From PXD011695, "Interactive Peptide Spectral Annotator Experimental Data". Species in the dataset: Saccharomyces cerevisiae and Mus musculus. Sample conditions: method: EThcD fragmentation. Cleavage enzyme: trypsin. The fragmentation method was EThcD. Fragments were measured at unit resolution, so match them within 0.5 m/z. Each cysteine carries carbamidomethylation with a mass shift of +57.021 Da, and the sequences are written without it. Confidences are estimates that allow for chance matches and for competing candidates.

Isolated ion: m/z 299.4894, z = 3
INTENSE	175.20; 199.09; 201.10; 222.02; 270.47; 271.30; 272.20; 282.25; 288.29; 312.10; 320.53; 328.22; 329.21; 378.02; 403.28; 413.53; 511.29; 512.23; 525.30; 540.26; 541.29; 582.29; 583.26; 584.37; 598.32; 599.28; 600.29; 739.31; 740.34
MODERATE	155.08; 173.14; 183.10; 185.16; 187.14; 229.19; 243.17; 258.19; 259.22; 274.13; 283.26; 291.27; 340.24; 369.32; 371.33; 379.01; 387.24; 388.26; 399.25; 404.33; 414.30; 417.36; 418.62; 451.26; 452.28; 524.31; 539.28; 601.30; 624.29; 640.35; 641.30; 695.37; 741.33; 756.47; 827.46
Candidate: AADVHEVR [99%]
Mods: none; Calculated monoisotopic mass: 895.4512 Da; Share of listed intensity explained: 25%; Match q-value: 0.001; Protein match: Pyruvate kinase PKM (Pkm, P52480); Measured neutral mass: 895.446 Da
Labelled peaks:
175.20 y1
258.19 z2
274.13 y2
320.53 c6^2+ or y5^2+
378.02 y6^2+
387.24 z3
403.28 y3
413.53 y7^2+
511.29 c5
524.31 z4
540.26 y4
640.35 c6
739.31 c7